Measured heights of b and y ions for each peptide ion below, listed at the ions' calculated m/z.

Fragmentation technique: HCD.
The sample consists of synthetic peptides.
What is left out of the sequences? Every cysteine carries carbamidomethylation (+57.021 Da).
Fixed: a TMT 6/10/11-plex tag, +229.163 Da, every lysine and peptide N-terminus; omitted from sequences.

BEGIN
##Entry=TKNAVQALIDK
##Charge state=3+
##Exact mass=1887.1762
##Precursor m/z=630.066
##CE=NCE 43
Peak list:
(1284.8040 1) <b8+>
(1171.7200 3) <b7+>
(1100.6829 5) <b6+>
(1015.6349 4) <y7+>
(972.6243 6) <b5+>
(916.5665 6) <y6+>
(873.5558 8) <b4+>
(802.5187 8) <b3+>
(788.5079 16) <y5+>
(779.4901 1) <y10++>
(756.9611 2) <b10++>
(717.4708 15) <y4+>
(699.4477 1) <b9++>
(642.9056 7) <b8++>
(604.3867 31) <y3+>
(586.3636 41) <b7++>
(550.8450 86) <b6++>
(491.3027 45) <y2+>
(486.8158 54) <b5++>
(437.2816 93) <b4++>
(401.7630 57) <b3++>
(376.2757 100) <y1+>
(344.7415 8) <b2++>
(331.2179 8) <b1+>
END

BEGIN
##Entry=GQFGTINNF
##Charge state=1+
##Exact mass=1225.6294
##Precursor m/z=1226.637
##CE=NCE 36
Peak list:
(1061.5577 7) <b8+>
(947.5148 24) <b7+>
(833.4719 20) <b6+>
(720.3878 90) <b5+>
(619.3401 82) <b4+>
(562.3187 48) <b3+>
(415.2502 100) <b2+>
(287.1917 43) <b1+>
(166.0863 2) <y1+>
END

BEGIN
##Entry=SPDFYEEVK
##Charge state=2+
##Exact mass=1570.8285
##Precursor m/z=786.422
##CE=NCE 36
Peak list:
(1255.6407 77) <y8+>
(1196.5673 22) <b8+>
(1158.5880 7) <y7+>
(1097.4989 39) <b7+>
(1043.5610 65) <y6+>
(968.4563 24) <b6+>
(896.4927 28) <y5+>
(839.4137 19) <b5+>
(733.4293 31) <y4+>
(676.3503 23) <b4+>
(628.3240 6) <y8++>
(604.3867 33) <y3+>
(529.2819 89) <b3+>
(475.3441 48) <y2+>
(376.2757 65) <y1+>
(317.2022 100) <b1+>
END

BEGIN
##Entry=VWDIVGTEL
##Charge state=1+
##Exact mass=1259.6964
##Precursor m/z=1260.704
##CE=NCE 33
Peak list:
(1129.6091 7) <b8+>
(1000.5665 7) <b7+>
(899.5188 11) <b6+>
(842.4974 31) <b5+>
(743.4290 48) <b4+>
(630.3448 100) <b3+>
(515.3179 12) <b2+>
(329.2386 28) <b1+>
END

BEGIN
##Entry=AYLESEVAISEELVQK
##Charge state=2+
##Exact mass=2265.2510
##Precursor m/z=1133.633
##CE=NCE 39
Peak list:
(1292.6936 13) <b10+>
(1245.7252 17) <y9+>
(1205.6615 27) <b9+>
(1174.6881 19) <y8+>
(1092.5775 90) <b8+>
(1061.6040 27) <y7+>
(1021.5403 66) <b7+>
(974.5720 17) <y6+>
(922.4719 100) <b6+>
(845.5294 17) <y5+>
(793.4293 36) <b5+>
(716.4868 24) <y4+>
(706.3973 75) <b4+>
(603.4027 46) <y3+>
(577.3547 49) <b3+>
(504.3343 78) <y2+>
(464.2707 82) <b2+>
(376.2757 80) <y1+>
(301.2073 74) <b1+>
END

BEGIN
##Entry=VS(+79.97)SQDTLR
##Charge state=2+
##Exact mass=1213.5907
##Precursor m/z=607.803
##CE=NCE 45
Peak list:
(719.3682 8) <y6+>
(504.2776 4) <y4+>
(389.2507 67) <y3+>
(329.2386 21) <b1+>
(288.2030 10) <y2+>
(175.1190 100) <y1+>
END